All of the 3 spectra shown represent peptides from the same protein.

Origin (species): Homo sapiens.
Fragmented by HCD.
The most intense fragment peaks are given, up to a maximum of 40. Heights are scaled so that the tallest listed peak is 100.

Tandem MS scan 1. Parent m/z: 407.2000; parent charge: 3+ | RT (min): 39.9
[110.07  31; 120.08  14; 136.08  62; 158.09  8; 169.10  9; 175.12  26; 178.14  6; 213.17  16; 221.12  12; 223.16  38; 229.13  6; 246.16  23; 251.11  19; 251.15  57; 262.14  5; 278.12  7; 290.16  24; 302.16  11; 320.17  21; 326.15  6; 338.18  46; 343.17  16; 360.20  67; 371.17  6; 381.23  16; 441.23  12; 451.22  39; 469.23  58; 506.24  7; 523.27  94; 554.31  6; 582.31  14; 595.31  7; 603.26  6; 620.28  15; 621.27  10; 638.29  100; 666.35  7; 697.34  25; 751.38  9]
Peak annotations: y1+ at 175.12, y2+ at 246.16, y3+ at 360.20, y4+ at 523.27, y4++ at 262.14, y5+ at 638.29, y6+ at 751.38, b2+ at 251.15, b3+ at 338.18, b4+ at 469.23, b5+ at 582.31, b6+ at 697.34, y1-NH3+ at 158.09, y2-NH3+ at 229.13, y3-NH3+ at 343.17, y4-NH3+ at 506.24, y5-H2O+ at 620.28, y5-NH3+ at 621.27, b3-H2O+ at 320.17, b4-H2O+ at 451.22, a2+ at 223.16, a4+ at 441.23, a5+ at 554.31, internal YN at 278.12, immonium H at 110.07, immonium Y at 136.08
Suggested sequence: HISMLDYNAR
ID confidence: high

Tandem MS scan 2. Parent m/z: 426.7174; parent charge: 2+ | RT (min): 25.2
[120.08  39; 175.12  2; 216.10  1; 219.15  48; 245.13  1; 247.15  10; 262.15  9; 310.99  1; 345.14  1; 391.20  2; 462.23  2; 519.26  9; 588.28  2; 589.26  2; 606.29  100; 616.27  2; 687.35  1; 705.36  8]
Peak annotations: y1+ at 175.12, y2+ at 262.15, y5+ at 519.26, y6+ at 606.29, y7+ at 705.36, b2+ at 247.15, b5+ at 462.23, y2-NH3+ at 245.13, y6-H2O+ at 588.28, y6-NH3+ at 589.26, y7-H2O+ at 687.35, a2+ at 219.15, internal SGA at 216.10, internal SGAE at 345.14, immonium F at 120.08
Suggested sequence: FVSGAESR
ID confidence: very high

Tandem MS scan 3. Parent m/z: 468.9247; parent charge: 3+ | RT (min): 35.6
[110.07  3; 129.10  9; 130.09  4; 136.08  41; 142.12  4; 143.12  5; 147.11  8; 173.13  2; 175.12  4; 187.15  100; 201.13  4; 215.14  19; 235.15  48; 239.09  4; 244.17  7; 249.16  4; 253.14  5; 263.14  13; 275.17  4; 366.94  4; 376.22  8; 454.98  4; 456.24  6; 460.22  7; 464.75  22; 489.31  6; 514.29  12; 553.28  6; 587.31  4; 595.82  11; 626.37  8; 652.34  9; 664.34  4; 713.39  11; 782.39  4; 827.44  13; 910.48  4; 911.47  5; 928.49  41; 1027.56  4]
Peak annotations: y1+ at 147.11, y3+ at 275.17, y4+ at 376.22, y5+ at 489.31, y6+ at 626.37, y7+ at 713.39, y8+ at 827.44, y9+ at 928.49, y9++ at 464.75, y10+ at 1027.56, y10++ at 514.29, y11++ at 595.82, b2+ at 215.14, y1-H2O+ at 129.10, y1-NH3+ at 130.09, y2-NH3+ at 201.13, y9-H2O+ at 910.48, y9-NH3++ at 456.24, y11-NH3++ at 587.31, a2+ at 187.15, internal YV-CO at 235.15, internal YV at 263.14, immonium H at 110.07, immonium Y at 136.08
Suggested sequence: TLYVTNSHLTGAK
ID confidence: very high

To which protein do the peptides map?
Noelin-3 (OLFM3, Q96PB7).

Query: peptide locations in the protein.
FVSGAESR (275-282), TLYVTNSHLTGAK (403-415), HISMLDYNAR (440-449).

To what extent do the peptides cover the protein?
They account for 31 of the protein's 478 residues (6%).